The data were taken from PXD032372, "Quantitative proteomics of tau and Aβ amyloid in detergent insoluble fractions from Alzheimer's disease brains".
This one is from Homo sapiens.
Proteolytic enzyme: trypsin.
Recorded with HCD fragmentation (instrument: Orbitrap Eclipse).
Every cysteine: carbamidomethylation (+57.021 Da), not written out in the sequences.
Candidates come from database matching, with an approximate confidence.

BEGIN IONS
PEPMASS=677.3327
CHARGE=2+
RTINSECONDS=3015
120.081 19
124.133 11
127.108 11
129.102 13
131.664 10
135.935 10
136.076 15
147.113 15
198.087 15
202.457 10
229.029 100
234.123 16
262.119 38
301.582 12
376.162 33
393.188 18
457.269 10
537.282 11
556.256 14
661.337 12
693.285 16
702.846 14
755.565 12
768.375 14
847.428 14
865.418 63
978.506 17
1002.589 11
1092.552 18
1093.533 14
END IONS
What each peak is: 120.081: F immonium | 129.102: y1-H2O | 136.076: Y immonium | 147.113: y1 | 234.123: a2 | 262.119: b2 | 376.162: b3 | 393.188: int(PASH) | 556.256: int(PASHY) | 768.375: y6 | 865.418: y7 | 978.506: y8 | 1092.552: y9
Assignment: NFNLPASHYYK
Estimated probability: 99%
Monoisotopic mass: 1352.6513 Da
Share of listed intensity explained: 50%
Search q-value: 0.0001
From protein: Kinase suppressor of Ras 2 (KSR2, Q6VAB6)
Species: Homo sapiens
Residues whose order the peaks leave open: N1-F2, A6-Y10